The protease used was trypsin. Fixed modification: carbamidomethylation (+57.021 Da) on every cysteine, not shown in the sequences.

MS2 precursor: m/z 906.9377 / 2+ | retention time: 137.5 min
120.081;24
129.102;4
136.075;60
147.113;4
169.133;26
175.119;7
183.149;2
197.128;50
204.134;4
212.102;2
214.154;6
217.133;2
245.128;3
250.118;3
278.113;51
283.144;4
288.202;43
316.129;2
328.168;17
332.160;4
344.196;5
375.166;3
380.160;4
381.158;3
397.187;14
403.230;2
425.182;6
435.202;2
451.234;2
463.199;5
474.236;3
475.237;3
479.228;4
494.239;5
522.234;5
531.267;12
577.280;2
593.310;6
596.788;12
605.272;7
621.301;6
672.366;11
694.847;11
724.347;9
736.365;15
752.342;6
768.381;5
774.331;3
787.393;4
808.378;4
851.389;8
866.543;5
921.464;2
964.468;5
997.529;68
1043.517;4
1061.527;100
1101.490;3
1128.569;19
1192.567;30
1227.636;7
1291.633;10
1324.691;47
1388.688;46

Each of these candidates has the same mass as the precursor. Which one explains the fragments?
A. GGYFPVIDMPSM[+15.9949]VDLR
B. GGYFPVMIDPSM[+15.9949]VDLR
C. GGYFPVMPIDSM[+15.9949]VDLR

(C)

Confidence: 99%
Ions assigned: 120.08 is F immonium | 136.08 is Y immonium | 169.13 is int PV-CO | 175.12 is y1 | 197.13 is int PV | 217.13 is int FP-CO | 245.13 is int FP | 250.12 is a3 | 278.11 is b3 | 288.20 is y2 | 328.17 is int PVM | 344.20 is int FPV | 397.19 is a4 | 403.23 is y3 | 425.18 is b4 | 475.24 is int FPVM | 494.24 is a5 | 522.23 is b5 | 531.27 is y9(2+) | 593.31 is a6 | 596.79 is y10(2+) | 621.30 is b6 | 672.37 is y6-CH4SO | 694.85 is y12(2+) | 724.35 is a7 | 736.37 is y6 | 752.34 is b7 | 768.38 is y13(2+) | 787.39 is y7-CH4SO | 851.39 is y7 | 964.47 is y8 | 997.53 is y9-CH4SO | 1043.52 is y9-H2O | 1061.53 is y9 | 1128.57 is y10-CH4SO | 1192.57 is y10 | 1227.64 is y11-CH4SO | 1291.63 is y11 | 1324.69 is y12-CH4SO | 1388.69 is y12